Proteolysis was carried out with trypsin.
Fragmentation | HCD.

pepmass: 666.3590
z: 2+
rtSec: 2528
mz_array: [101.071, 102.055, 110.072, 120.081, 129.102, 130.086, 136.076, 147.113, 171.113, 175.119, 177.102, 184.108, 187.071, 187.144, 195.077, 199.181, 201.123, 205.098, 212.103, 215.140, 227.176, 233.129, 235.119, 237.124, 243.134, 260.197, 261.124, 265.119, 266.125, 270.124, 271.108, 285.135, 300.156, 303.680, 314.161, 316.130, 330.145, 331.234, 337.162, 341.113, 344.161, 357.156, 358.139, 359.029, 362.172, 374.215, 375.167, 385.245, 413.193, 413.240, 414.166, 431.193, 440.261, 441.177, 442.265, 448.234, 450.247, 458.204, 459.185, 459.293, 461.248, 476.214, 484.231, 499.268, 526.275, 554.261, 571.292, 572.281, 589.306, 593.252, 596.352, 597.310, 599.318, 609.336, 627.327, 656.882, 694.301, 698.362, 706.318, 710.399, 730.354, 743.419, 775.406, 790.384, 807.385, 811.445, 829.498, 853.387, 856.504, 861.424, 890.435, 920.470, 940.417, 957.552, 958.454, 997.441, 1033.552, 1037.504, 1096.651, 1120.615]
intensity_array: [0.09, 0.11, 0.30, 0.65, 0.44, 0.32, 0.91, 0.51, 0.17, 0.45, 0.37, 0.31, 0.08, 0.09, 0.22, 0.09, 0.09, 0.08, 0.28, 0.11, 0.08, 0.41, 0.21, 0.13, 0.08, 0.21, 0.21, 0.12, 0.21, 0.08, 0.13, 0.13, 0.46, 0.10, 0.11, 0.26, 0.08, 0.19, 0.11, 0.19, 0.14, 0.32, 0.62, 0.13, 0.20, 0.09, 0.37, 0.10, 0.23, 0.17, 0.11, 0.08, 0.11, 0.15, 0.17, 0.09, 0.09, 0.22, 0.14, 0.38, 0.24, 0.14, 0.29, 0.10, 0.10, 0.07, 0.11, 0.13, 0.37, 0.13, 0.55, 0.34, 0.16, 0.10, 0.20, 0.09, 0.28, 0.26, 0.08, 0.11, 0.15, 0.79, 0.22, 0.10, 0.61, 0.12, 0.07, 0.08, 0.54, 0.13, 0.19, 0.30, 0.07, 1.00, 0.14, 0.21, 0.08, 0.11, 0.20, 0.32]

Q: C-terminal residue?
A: Lysine, i.e. K.

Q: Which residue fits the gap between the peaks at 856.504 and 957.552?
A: That is a gap of 101.048, so it matches threonine (T) (residue mass 101.048).

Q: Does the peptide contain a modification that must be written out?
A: The answer is no.

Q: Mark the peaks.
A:
* 101.071 = immonium Q
* 110.072 = immonium H
* 120.081 = immonium F
* 129.102 = y1-H2O
* 130.086 = y1-NH3
* 136.076 = immonium Y
* 147.113 = y1
* 184.108 = a2
* 187.144 = int. TI-CO
* 195.077 = b2-NH3
* 212.103 = b2
* 215.140 = int. TI
* 233.129 = int. PY-CO
* 237.124 = int. YT-CO
* 260.197 = y2
* 261.124 = int. PY
* 265.119 = int. YT
* 266.125 = int. HQ
* 285.135 = int. FH
* 331.234 = y3
* 337.162 = int. HQA
* 344.161 = int. PYT-H2O
* 357.156 = b3-H2O
* 358.139 = b3-NH3
* 362.172 = int. PYT
* 375.167 = b3
* 413.193 = int. FHQ
* 442.265 = y4-NH3
* 450.247 = int. HQAL
* 458.204 = b4-H2O
* 459.185 = b4-NH3
* 459.293 = y4
* 476.214 = b4
* 484.231 = int. FHQA
* 499.268 = int. TIFH
* 526.275 = int. IFHQ
* 571.292 = b5-H2O
* 596.352 = y5
* 609.336 = y10^2+
* 743.419 = y6
* 856.504 = y7
* 957.552 = y8
* 1120.615 = y9

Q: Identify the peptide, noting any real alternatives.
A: NPYTIFHQALK, almost certain

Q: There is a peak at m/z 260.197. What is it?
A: Assignment for m/z 260.197: y2, i.e. the last 2 residues (LK), charge 1+.

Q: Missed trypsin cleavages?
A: No site was missed.

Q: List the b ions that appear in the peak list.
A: b2, b3 and b4.